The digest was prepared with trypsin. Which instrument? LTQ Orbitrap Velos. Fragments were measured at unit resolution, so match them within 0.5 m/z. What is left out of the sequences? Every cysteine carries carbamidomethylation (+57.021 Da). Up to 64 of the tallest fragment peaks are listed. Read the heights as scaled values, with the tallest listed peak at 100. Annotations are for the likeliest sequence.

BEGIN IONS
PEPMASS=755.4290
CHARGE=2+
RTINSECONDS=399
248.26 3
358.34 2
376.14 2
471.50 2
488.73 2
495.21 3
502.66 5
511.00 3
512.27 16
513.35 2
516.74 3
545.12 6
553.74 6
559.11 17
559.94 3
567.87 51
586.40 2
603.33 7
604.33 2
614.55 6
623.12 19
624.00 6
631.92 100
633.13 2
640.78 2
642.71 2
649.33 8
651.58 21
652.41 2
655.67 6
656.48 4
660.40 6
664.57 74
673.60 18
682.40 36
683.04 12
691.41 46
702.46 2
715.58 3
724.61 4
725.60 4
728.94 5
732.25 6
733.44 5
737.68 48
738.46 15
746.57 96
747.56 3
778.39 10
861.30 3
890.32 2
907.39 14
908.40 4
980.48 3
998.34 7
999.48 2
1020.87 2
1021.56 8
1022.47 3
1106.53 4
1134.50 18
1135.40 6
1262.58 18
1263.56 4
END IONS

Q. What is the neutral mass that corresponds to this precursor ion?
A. First m/z − 1.00728, then × 2: 1508.843 Da.

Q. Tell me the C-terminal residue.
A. K, lysine.

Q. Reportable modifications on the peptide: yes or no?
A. No modifications to list.

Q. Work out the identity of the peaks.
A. 376.14 y3 | 603.33 y5 | 512.27 b4 | 649.33 b5 | 778.39 b6 | 907.39 b7 | 1021.56 b8 | 1134.50 b9 | 567.87 b9++ | 1262.58 b10 | 631.92 b10++ | 682.40 b11++ | 980.48 y8-H2O | 495.21 b4-NH3 | 890.32 b7-NH3 | 1106.53 a9 | 746.57 prec-H2O++ | 513.35 b4 isotope | 604.33 y5 isotope | 908.40 b7 isotope | 1022.47 b8 isotope | 1135.40 b9 isotope | 1263.56 b10 isotope

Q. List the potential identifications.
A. RLNKHEENLKTK
ID confidence: confident, 99%
Alternatives: none in contention

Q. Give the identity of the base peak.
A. The signal at m/z 631.92 is annotated b10++: the first 10 residues (RLNKHEENLK), charge 2+.